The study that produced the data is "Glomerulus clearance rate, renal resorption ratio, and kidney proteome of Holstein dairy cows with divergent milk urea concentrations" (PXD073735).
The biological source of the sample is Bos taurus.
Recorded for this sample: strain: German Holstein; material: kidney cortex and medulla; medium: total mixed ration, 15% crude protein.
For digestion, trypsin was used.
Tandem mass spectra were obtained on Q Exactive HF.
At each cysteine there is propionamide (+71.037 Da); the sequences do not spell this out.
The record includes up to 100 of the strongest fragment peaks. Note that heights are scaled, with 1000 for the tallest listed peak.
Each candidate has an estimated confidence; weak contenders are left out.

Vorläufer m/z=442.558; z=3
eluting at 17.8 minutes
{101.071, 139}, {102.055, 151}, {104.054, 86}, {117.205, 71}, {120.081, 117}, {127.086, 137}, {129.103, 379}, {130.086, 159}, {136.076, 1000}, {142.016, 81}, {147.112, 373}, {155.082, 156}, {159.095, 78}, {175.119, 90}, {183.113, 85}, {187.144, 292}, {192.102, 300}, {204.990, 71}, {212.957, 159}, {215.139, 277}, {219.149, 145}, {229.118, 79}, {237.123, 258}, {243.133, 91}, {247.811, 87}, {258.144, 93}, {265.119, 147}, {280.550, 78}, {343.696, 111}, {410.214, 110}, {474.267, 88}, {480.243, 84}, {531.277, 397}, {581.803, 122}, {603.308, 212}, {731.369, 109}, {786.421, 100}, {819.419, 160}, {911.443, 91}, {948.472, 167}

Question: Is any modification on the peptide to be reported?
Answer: None to report.

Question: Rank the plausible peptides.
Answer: YTLEDQKATEK - almost certain

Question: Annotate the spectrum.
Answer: Imm-Q 101.071 | Imm-E 102.055 | y1-H2O 129.103 | y1-NH3 130.086 | Imm-Y 136.076 | y1 147.112 | int TL-CO 187.144 | int TL 215.139 | a2 237.123 | int LE 243.133 | y2-H2O 258.144 | b2 265.119 | y6-H2O++ 343.696 | y7++ 410.214 | y9++ 531.277 | y10++ 581.803 | y7 819.419 | y8 948.472

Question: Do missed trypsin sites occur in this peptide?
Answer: Count: 1. Location: after K7.

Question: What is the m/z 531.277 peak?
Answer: m/z 531.277 is due to y9++, that is, the last 9 residues (LEDQKATEK), charge 2+.